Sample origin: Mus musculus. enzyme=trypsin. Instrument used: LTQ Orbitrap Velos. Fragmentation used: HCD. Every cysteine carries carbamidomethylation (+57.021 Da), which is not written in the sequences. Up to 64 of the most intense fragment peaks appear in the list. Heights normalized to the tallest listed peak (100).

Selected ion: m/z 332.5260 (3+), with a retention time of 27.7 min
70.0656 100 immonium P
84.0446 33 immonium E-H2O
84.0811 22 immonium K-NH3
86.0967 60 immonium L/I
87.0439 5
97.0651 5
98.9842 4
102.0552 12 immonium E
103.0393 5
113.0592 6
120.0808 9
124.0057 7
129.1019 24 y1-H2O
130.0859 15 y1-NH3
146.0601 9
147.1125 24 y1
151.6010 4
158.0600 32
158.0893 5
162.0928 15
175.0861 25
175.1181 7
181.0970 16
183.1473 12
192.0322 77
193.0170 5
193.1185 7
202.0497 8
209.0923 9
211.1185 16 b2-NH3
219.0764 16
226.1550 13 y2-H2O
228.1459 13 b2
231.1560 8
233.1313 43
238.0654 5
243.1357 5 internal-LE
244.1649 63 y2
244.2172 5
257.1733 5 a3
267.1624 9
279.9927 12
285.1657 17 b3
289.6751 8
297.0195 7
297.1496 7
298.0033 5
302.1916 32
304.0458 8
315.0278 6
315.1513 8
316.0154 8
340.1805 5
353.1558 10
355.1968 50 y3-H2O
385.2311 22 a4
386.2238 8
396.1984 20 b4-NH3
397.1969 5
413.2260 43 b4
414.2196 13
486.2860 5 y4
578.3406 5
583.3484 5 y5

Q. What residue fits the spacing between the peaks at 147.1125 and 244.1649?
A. The gap is 97.0524, which matches proline (P), residue mass 97.0528.

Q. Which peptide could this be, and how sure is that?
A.
#1 ARGQPLEPK - 0.99

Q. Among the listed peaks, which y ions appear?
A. y1, y2, y4 and y5.

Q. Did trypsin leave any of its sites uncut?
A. 1 in total, after R2.

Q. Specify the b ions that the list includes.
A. b2, b3 and b4.